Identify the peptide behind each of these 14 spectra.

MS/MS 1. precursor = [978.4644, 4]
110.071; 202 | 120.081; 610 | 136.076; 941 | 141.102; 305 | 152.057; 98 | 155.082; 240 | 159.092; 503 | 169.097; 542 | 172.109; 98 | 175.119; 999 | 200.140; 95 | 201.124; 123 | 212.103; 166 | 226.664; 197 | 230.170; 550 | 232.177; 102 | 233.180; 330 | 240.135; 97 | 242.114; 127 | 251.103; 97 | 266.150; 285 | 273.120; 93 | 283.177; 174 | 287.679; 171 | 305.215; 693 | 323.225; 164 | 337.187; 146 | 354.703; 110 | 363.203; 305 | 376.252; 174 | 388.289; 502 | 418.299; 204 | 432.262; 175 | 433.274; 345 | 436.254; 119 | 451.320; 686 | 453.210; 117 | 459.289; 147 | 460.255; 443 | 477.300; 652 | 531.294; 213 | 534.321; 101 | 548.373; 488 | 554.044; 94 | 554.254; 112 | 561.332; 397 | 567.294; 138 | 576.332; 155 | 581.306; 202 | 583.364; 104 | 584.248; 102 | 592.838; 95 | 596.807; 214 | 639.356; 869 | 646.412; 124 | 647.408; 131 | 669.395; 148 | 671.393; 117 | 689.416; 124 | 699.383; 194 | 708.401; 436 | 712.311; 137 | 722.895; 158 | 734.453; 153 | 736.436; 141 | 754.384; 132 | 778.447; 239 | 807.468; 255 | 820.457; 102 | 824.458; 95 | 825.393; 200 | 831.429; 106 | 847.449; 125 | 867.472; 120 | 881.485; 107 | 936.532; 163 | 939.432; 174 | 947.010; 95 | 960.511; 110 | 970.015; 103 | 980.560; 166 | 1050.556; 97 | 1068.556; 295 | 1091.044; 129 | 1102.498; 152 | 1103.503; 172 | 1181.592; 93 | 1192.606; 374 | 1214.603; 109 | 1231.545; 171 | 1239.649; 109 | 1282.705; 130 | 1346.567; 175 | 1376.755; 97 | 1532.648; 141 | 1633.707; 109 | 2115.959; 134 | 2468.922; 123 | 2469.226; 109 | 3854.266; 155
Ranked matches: {"[TMTpro]-QQFVEYDK[TMTpro]NSDDTVTWDEYNIQMYDR": "near certain, 99%"}
Share of listed intensity explained: 32%
Backbone bonds with an ion: 16 of 25
Annotation: y1 = 175.119, imm. Y = 136.076, intact tag = 305.215, imm. F = 120.081, imm. W = 159.092, b3 = 708.401, b2 = 561.332, b1 = 433.274, b4 = 807.468, y6 = 825.393, y10 = 1346.567, y7 = 939.432, y8 13C = 1103.503, y9 = 1231.545, y8 = 1102.498, y11 = 1532.648, y5 = 712.311, y3 = 453.210, y12 = 1633.707, b7 = 1214.603, y4 = 584.248, y2-NH3 = 273.120, b15-NH3^2 = 1181.592

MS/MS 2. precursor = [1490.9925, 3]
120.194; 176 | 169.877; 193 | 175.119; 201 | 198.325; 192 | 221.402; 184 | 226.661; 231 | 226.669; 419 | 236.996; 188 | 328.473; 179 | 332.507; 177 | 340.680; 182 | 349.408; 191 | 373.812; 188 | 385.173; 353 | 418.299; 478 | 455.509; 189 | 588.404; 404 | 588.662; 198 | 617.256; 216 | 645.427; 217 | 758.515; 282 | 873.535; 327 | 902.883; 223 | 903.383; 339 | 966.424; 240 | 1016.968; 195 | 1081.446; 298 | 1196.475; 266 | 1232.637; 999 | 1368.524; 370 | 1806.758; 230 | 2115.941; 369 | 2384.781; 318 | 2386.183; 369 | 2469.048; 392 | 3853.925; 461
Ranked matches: {"[TMTpro]-LGLGIDEDDPTADDTSAAVTEEM[Oxidation]PPLEGDDDTSRMEEVD": "very likely, 90%"}
Share of listed intensity explained: 46%
Backbone bonds with an ion: 11 of 38
Annotation: b9 = 1232.637, b1 = 418.299, b3 = 588.404, y12 = 1368.524, internal DPTA = 385.173, y16^2 13C = 903.383, b6 = 873.535, y9 = 1081.446, b5 = 758.515, y10 = 1196.475, y8 = 966.424, y16^2 = 902.883, b4 = 645.427

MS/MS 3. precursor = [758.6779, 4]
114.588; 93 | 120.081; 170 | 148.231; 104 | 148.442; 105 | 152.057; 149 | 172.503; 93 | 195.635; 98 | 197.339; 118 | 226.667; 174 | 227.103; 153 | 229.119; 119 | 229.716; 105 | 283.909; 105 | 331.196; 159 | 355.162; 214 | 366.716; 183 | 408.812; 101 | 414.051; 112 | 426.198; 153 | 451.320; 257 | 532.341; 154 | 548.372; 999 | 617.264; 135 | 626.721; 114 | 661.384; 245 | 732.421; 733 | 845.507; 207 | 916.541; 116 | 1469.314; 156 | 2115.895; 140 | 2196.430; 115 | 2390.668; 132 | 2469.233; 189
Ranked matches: {"[TMTpro]-NLEALALDLMEPEQAVDLTLPK[TMTpro]": "very likely, 90%"}
Share of listed intensity explained: 54%
Backbone bonds with an ion: 7 of 21
Annotation: y2 = 548.372, b4 = 732.421, y1 = 451.320, b3 = 661.384, internal PEQ = 355.162, b5 = 845.507, b2 = 532.341, internal PEQA = 426.198, internal EP = 227.103, internal LD = 229.119, b6 = 916.541

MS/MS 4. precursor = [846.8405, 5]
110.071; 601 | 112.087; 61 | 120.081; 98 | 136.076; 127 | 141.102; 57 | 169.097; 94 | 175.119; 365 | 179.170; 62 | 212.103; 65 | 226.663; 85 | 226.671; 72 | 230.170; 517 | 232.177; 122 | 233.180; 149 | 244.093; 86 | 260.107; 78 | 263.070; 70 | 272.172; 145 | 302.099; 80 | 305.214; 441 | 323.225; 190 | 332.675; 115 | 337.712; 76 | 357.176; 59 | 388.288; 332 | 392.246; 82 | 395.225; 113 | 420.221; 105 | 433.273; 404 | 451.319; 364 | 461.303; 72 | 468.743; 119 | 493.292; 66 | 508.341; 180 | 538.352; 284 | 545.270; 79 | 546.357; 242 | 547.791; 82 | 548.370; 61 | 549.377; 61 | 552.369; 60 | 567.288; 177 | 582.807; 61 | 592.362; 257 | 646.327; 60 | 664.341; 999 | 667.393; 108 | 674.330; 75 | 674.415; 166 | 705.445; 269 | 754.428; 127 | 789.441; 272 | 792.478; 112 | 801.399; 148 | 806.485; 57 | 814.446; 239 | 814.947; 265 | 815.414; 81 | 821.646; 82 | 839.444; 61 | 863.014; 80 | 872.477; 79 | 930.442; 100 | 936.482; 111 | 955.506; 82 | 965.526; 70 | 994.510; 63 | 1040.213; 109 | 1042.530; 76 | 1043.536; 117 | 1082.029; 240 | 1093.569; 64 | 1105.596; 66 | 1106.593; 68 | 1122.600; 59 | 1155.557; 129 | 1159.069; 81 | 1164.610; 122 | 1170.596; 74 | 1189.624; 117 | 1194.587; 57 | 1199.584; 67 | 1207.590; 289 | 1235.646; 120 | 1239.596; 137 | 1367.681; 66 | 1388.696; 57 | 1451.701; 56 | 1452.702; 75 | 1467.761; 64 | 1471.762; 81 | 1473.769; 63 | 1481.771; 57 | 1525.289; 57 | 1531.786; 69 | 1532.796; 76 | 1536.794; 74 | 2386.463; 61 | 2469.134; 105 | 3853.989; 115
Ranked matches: {"[TMTpro]-QIQDM[Oxidation]LGLTK[TMTpro]PAM[Oxidation]PMQQARPAQPQEHPFASSR": "very likely, 90%", "[TMTpro]-QIQDM[Oxidation]LGLTK[TMTpro]PAMPM[Oxidation]QQARPAQPQEHPFASSR": "long shot, 5%"}
Share of listed intensity explained: 41%
Backbone bonds with an ion: 16 of 31
Annotation, taking the likeliest candidate: y6 = 664.341, imm. H = 110.071, intact tag = 305.214, b1 = 433.273, y1 = 175.119, y22-CH4SO^2 = 1207.590, b4 = 789.441, b2 = 546.357, y19^2 = 1082.029, y5 = 567.288, b3 = 674.415, y7 = 801.399, y22^2 = 1239.596, y10 = 1155.557, b26^3 = 1189.624, y6^2 = 332.675, b5 = 936.482, y4 = 420.221, y8 = 930.442, imm. F = 120.081, b5-CH4SO = 872.477, y13 13C = 1452.702, b7 = 1106.593, imm. R-NH3 = 112.087, y6-H2O = 646.327, internal IQD = 357.176, y13 = 1451.701

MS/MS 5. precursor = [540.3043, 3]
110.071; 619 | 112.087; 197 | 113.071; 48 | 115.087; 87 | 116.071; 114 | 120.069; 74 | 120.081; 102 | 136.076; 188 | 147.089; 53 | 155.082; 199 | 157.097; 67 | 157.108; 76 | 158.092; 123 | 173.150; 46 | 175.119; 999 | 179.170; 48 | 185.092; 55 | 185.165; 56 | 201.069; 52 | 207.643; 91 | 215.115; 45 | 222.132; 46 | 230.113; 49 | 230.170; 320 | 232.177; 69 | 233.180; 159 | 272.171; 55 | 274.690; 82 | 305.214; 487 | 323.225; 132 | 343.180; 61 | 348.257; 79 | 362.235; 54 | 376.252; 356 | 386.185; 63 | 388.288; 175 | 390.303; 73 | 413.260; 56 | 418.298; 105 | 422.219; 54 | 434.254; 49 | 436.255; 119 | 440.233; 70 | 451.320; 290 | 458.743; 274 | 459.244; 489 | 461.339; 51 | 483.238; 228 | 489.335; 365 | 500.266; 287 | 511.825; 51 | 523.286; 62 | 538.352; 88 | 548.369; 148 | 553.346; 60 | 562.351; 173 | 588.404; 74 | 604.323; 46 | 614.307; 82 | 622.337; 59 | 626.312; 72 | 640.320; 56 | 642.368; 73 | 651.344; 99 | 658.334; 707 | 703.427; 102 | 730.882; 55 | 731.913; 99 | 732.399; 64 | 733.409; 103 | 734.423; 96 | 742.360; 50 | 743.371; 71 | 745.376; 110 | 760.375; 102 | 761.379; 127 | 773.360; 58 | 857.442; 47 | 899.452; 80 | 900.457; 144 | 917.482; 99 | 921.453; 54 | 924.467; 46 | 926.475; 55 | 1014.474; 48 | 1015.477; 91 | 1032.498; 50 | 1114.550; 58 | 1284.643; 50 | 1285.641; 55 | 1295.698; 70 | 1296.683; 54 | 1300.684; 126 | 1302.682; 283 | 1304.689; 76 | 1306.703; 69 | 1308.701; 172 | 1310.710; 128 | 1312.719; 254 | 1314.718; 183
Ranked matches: {"[TMTpro]-ALVDGPCTQVRR": "very likely, 90%"}
Share of listed intensity explained: 27%
Backbone bonds with an ion: 5 of 11
Annotation: y1 = 175.119, intact tag = 305.214, b2 = 489.335, b1 = 376.252, y8^2 = 458.743, imm. R-NH3 = 112.087, y1-NH3 = 158.092, y6-NH3 = 745.376, b4 = 703.427, y8-NH3 = 899.452, a1 = 348.257, y1-H2O = 157.108, b3 = 588.404, y5-NH3 = 642.368, y11^2 = 622.337, y3-NH3 = 413.260, a2 = 461.339, y9-NH3 = 1014.474

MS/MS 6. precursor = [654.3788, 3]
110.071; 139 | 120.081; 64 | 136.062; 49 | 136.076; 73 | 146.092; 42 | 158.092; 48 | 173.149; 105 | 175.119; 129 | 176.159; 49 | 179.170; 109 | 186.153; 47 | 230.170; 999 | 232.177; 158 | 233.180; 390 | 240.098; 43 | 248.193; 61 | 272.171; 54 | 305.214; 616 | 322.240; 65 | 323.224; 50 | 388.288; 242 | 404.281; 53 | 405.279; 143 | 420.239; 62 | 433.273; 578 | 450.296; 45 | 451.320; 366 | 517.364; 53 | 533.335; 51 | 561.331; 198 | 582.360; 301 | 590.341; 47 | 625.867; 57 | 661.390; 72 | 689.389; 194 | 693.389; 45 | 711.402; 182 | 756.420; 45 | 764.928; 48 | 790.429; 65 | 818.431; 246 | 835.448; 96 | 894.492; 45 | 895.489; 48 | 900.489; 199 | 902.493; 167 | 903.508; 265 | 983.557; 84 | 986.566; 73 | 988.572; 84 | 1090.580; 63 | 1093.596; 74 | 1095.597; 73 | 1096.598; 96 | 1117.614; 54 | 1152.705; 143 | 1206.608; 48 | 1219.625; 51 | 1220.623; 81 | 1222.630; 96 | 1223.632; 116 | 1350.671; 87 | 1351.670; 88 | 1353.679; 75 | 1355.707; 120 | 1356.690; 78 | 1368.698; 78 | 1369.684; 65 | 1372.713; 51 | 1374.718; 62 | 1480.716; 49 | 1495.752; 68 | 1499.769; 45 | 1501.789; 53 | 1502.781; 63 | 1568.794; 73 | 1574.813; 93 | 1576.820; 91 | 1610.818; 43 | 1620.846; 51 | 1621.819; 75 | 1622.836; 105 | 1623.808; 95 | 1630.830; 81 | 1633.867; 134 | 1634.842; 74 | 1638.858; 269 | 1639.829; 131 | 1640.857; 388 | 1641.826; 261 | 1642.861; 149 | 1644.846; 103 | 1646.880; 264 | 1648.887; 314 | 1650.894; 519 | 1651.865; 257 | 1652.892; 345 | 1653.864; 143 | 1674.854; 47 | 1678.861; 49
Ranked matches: {"[TMTpro]-QQQEK[TMTpro]EMK[TMTpro]": "near certain, 99%"}
Share of listed intensity explained: 23%
Backbone bonds with an ion: 7 of 7
Annotation: intact tag = 305.214, b1 = 433.273, y1 = 451.320, y2 = 582.360, b4 = 818.431, b2 = 561.331, b3 = 689.389, y3 = 711.402, a1 = 405.279, a3 = 661.390, b5^2 = 625.867, a2 = 533.335, y7^2 = 764.928, y7-NH3^2 = 756.420, y3-H2O = 693.389

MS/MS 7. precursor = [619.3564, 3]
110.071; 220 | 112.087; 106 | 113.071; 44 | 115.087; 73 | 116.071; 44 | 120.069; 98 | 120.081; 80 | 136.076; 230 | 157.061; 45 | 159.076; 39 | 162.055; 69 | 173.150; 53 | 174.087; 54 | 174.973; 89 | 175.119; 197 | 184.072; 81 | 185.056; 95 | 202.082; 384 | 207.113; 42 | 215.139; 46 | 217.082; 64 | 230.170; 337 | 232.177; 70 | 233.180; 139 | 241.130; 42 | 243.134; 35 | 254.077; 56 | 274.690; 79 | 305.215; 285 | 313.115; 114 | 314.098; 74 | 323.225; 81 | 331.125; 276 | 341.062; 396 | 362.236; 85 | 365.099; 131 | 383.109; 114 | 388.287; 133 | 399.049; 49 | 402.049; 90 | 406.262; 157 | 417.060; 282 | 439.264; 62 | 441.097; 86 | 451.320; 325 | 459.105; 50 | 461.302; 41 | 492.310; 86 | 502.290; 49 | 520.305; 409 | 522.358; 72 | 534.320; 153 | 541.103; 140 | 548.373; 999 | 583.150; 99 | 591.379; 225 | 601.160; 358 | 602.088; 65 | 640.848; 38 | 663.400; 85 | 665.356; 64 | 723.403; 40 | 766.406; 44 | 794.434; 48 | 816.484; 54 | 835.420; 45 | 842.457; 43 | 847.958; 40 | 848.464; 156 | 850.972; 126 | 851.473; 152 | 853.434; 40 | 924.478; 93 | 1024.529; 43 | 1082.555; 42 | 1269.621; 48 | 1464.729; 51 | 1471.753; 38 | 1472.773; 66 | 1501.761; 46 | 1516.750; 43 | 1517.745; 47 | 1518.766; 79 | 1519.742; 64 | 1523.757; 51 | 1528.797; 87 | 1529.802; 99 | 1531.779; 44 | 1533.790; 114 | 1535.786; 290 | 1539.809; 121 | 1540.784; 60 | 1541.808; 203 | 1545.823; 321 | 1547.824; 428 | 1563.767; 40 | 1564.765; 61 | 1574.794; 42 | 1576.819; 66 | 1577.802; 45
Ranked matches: {"[TMTpro]-TQMTSAVREPK[TMTpro]": "near certain, 99%"}
Share of listed intensity explained: 20%
Backbone bonds with an ion: 8 of 10
Annotation: y2 = 548.373, y1 = 451.320, intact tag = 305.215, b1 = 406.262, b2 = 534.320, imm. R-NH3 = 112.087, b6 = 924.478, y2^2 = 274.690, b3 = 665.356, y4-NH3 = 816.484, b4 = 766.406, b5 = 853.434

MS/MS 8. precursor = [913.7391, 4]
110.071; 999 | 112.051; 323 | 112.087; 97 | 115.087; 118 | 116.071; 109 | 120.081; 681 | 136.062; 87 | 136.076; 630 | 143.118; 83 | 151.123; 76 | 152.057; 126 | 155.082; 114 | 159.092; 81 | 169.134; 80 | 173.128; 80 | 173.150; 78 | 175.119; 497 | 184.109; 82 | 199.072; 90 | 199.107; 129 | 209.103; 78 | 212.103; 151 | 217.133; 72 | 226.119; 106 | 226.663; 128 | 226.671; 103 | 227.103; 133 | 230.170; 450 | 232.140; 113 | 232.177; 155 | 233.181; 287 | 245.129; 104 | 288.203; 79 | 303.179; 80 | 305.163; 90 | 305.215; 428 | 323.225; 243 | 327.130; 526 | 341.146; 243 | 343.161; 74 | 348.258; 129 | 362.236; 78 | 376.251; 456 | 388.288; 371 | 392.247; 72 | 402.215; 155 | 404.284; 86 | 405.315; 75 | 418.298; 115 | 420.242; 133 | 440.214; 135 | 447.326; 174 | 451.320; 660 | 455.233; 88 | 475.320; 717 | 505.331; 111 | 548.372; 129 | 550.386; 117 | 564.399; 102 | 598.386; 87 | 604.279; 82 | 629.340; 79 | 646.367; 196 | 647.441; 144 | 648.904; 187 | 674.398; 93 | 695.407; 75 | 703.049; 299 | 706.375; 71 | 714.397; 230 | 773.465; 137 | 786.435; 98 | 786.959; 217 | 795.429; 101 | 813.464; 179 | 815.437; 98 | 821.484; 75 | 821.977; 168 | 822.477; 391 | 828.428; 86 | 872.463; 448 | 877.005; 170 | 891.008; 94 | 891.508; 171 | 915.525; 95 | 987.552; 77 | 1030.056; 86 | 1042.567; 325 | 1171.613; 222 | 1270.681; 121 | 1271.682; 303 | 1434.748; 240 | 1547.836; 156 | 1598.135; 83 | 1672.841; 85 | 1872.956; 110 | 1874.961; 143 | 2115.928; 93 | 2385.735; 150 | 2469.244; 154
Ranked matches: {"[TMTpro]-AVPYQK[TMTpro]FEAHPNDLYVEGLPENIPFR": "very likely, 90%"}
Share of listed intensity explained: 43%
Backbone bonds with an ion: 10 of 25
Annotation: imm. H = 110.071, b2 = 475.320, imm. F = 120.081, imm. Y = 136.076, internal PND = 327.130, y1 = 175.119, b1 = 376.251, y7 = 872.463, intact tag = 305.215, y9 = 1042.567, internal PEN = 341.146, y10 = 1171.613, y5 = 646.367, b9-NH3^2 = 813.464, a2 = 447.326, b9^2 = 821.977, y3-NH3 = 402.215, internal PNDL = 440.214, a1 = 348.258, y11 = 1270.681, y16 = 1872.956, imm. R-NH3 = 112.087, y2-NH3 = 305.163, y5-NH3 = 629.340, internal PYQK[TMTpro] = 821.484, internal NDL = 343.161

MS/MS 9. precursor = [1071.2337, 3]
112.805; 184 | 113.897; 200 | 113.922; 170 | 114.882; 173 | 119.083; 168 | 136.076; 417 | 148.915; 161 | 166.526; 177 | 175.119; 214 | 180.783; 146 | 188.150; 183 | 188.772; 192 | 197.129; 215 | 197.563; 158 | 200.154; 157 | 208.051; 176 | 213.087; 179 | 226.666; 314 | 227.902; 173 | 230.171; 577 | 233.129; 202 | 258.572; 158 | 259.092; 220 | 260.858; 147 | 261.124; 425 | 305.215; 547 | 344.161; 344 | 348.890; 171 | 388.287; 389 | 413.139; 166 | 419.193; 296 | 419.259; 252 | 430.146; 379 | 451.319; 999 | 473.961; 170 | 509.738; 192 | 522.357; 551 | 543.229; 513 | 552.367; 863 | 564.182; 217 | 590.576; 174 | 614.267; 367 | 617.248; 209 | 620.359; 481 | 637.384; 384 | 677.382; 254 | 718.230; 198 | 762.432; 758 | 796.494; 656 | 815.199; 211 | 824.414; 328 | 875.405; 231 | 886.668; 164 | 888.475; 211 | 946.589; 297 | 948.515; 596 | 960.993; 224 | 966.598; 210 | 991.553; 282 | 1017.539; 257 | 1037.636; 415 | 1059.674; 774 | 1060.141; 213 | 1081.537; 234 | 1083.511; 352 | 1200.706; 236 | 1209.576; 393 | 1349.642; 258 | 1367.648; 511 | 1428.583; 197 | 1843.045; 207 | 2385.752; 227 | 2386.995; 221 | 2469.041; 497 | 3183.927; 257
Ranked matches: {"[TMTpro]-TVDGM[Oxidation]QQEGTPYTGILYAGIMLTK[TMTpro]": "very likely, 90%"}
Share of listed intensity explained: 31%
Backbone bonds with an ion: 11 of 23
Annotation: y1 = 451.319, y2 = 552.367, y4 = 796.494, intact tag = 305.215, b10 = 1367.648, b3 = 620.359, imm. Y = 136.076, y7 = 1037.636, b8 = 1209.576, b5 = 824.414, internal GTPY = 419.193, b10-H2O = 1349.642, b4 = 677.382, y8 = 1200.706, b6-CH4SO = 888.475, y6 = 966.598

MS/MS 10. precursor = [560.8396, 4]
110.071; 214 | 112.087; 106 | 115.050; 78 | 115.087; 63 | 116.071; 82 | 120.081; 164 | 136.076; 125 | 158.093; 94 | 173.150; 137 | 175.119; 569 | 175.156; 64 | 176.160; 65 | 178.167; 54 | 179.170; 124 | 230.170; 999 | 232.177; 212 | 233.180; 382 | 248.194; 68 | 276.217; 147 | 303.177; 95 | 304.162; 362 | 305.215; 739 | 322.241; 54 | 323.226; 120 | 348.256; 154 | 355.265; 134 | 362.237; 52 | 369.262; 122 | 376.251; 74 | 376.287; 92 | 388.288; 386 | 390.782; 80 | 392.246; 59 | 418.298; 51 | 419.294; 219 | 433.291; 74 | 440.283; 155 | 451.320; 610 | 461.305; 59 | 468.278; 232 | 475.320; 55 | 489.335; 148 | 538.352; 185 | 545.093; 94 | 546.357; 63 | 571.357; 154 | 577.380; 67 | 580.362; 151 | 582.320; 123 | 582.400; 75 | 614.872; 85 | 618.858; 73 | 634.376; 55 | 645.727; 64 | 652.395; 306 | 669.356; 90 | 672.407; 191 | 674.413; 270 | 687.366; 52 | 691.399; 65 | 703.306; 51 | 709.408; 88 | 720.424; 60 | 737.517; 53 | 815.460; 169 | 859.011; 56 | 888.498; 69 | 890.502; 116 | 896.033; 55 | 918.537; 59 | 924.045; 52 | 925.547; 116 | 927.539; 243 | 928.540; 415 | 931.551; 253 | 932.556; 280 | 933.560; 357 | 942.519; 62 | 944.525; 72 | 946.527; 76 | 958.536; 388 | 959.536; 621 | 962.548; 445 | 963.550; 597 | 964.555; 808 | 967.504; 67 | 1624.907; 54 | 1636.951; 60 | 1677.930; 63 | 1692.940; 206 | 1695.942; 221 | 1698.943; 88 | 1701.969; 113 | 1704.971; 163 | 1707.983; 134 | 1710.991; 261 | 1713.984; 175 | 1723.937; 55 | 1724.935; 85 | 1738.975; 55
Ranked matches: {"[TMTpro]-K[TMTpro]QM[Oxidation]SK[TMTpro]EEK[TMTpro]": "very likely, 90%"}
Share of listed intensity explained: 12%
Backbone bonds with an ion: 7 of 7
Annotation: intact tag = 305.215, y1 = 451.320, y4^2 = 571.357, y2 = 580.362, b1^2 = 369.262, y3 = 709.408, y5^2 = 614.872, b2^2 = 433.291, y3-H2O = 691.399, b1 = 737.517

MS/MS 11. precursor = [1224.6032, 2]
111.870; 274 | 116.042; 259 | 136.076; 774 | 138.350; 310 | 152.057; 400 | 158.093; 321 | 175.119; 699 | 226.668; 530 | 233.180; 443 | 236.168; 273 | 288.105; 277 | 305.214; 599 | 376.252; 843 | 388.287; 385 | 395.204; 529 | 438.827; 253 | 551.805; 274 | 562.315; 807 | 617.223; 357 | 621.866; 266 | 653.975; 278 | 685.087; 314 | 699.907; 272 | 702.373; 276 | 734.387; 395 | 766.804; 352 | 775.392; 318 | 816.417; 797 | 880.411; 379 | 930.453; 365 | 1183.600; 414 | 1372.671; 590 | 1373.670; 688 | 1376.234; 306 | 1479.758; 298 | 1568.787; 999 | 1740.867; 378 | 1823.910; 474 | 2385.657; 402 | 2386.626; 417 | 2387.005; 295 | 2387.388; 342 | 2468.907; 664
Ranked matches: {"[TMTpro]-AADM[Oxidation]GNPVGQSGLGMAYLYGR": "very likely, 90%"}
Share of listed intensity explained: 46%
Backbone bonds with an ion: 7 of 20
Annotation: y15 = 1568.787, b1 = 376.252, b3 = 562.315, b6-CH4SO = 816.417, imm. Y = 136.076, y1 = 175.119, y13 13C = 1373.670, intact tag = 305.214, y13 = 1372.671, y3 = 395.204, b6 = 880.411, y8 = 930.453, y1-NH3 = 158.093, b5-CH4SO = 702.373

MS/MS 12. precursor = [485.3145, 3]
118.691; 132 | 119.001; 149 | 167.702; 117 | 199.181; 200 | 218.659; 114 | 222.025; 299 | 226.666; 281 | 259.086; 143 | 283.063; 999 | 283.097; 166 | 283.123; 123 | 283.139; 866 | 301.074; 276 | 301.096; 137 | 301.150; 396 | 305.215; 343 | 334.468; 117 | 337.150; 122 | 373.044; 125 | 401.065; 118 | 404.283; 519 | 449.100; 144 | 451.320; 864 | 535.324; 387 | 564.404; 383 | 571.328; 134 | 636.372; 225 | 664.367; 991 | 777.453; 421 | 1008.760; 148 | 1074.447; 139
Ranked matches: {"[TMTpro]-VMELLLK[TMTpro]": "near certain, 99%"}
Share of listed intensity explained: 43%
Backbone bonds with an ion: 6 of 6
Annotation: b3 = 664.367, y1 = 451.320, b1 = 404.283, b4 = 777.453, b2 = 535.324, y2 = 564.404, intact tag = 305.215, a3 = 636.372

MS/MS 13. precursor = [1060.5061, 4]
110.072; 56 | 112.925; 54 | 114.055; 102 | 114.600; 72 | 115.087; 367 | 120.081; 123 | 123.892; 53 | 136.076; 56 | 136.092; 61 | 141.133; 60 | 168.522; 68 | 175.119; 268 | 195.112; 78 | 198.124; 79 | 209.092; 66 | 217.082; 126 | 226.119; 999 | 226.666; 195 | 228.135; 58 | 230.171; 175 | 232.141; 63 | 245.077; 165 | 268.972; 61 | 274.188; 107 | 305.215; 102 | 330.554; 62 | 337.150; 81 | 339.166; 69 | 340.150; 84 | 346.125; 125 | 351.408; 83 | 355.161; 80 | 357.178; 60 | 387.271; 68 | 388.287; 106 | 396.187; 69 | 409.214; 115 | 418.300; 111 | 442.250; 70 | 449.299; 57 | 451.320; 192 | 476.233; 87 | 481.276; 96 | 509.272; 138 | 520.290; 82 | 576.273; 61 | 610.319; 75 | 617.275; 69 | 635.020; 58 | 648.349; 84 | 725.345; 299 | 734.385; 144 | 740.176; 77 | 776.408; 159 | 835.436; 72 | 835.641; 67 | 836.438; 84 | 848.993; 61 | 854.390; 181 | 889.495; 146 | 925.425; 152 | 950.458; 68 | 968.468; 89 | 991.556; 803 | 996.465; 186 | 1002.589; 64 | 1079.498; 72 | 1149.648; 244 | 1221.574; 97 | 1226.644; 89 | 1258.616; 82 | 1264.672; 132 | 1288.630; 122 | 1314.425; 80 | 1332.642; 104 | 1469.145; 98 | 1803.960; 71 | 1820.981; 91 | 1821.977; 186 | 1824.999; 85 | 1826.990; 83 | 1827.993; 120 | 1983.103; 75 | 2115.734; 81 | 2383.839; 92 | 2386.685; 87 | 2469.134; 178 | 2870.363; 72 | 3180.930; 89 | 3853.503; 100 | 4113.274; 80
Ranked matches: {"[Acetyl]-AEPQPPSGGLTDEAALSCCSDADPSTK[TMTpro]DFLLQQTMLR": "very likely, 90%"}
Share of listed intensity explained: 29%
Backbone bonds with an ion: 13 of 36
Annotation: y14^2 = 991.556, y1 = 175.119, y9 = 1149.648, y6 = 776.408, y7 = 889.495, internal PPSGGL = 509.272, y10 = 1264.672, internal TDE = 346.125, imm. F = 120.081, y20^2 = 1288.630, b1 = 114.055, intact tag = 305.215, b3 = 340.150, y5 = 648.349, y4 = 520.290, internal EPQ-H2O = 337.150, internal EPQ = 355.161, internal PPSG = 339.166, internal PPSGG = 396.187, y8 = 1002.589, y11^2 = 848.993, y2-NH3^2 = 136.092, internal GGL = 228.135

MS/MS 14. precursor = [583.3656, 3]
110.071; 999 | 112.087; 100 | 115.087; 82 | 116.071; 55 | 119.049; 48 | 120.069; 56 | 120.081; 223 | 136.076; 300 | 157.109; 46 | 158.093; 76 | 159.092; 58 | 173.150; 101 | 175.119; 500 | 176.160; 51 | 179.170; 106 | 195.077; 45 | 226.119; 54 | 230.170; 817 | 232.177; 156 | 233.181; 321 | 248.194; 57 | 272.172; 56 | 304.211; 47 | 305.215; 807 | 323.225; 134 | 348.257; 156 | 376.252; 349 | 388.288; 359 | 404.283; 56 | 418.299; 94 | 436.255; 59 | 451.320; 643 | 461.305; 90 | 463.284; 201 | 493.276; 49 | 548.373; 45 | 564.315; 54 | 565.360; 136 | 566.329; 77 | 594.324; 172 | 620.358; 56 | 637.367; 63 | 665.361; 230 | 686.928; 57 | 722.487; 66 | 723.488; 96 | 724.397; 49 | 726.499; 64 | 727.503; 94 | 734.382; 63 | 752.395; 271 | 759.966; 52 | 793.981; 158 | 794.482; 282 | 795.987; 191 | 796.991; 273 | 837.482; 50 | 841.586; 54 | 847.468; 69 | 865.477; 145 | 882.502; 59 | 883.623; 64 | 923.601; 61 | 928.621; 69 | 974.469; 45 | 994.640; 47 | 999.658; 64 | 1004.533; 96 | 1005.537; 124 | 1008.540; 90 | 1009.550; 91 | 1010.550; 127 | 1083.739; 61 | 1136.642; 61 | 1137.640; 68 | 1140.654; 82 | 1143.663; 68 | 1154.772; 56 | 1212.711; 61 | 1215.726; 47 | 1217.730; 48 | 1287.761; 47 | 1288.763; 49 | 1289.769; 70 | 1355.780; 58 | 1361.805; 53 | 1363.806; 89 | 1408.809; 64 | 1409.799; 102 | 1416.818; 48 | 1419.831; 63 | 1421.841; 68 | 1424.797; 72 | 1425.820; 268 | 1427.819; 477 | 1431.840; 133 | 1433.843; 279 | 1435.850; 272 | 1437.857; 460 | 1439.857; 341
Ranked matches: {"[TMTpro]-ASMASLK[TMTpro]K[TMTpro]": "near certain, 99%"}
Share of listed intensity explained: 24%
Backbone bonds with an ion: 7 of 7
Annotation: intact tag = 305.215, y1 = 451.320, b1 = 376.252, b5 = 752.395, b4 = 665.361, b2 = 463.284, b3 = 594.324, a1 = 348.257, b6 = 865.477, a3 = 566.329, b6-H2O = 847.468, y2 = 883.623, b5-H2O = 734.382, a4 = 637.367, y4 = 1083.739, y7^2 = 686.928, y5 = 1154.772, a6 = 837.482, a5 = 724.397

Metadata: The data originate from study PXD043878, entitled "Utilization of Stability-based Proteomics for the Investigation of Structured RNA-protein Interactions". Source organism: Homo sapiens. Conditions of this sample: strain: LNCaP; material: nuclear lysate. Peptides were produced with trypsin as the protease. How were the spectra acquired? On Orbitrap Exploris 480, using HCD.